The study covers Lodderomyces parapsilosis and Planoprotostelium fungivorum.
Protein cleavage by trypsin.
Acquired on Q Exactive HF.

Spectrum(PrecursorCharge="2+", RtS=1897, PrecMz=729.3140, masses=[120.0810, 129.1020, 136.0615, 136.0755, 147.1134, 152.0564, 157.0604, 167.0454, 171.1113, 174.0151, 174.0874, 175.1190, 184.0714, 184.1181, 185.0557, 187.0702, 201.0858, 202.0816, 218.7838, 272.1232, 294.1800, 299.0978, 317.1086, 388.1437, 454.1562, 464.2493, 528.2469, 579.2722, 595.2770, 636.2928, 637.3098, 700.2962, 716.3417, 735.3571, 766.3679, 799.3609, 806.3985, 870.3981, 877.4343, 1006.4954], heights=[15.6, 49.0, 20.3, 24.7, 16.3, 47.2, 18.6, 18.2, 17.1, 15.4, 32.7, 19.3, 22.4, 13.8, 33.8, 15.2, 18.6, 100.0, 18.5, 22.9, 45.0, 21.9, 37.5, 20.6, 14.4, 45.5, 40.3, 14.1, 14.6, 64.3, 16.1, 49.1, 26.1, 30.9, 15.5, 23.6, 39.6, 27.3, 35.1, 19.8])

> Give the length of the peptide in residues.
A total of 14 residues.

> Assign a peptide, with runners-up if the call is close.
NSDAEAAVGDSM(+15.99)FK
Assignment confidence: high

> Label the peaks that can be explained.
202.0816: b2 | 636.2928: y6-CH4SO | 700.2962: y6 | 129.1020: y1-H2O | 464.2493: y4-CH4SO | 294.1800: y2 | 528.2469: y4 | 806.3985: y8-CH4SO | 317.1086: b3 | 877.4343: y9-CH4SO | 185.0557: b2-NH3 | 174.0874: a2 | 870.3981: y8 | 799.3609: y7 | 272.1232: internal-AEA | 184.0714: b2-H2O | 299.0978: b3-H2O | 388.1437: b4 | 201.0858: internal-AE | 171.1113: internal-AV | 147.1134: y1 | 120.0810: F immonium | 187.0702: internal-DA | 579.2722: y5-CH4SO

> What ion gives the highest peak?
Ion b2 is the peak at m/z 202.0816: the first 2 residues (NS), charge 1+.

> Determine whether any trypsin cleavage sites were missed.
The peptide contains none.

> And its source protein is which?
Phospholipid-transporting ATPase (PROFUN_08708, A0A2P6MQV9, Planoprotostelium fungivorum), residues 1483 to 1496; number of other genes with the same peptide: 2.

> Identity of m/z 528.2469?
The peak at m/z 528.2469 is y4: the last 4 residues (SMFK), charge 1+.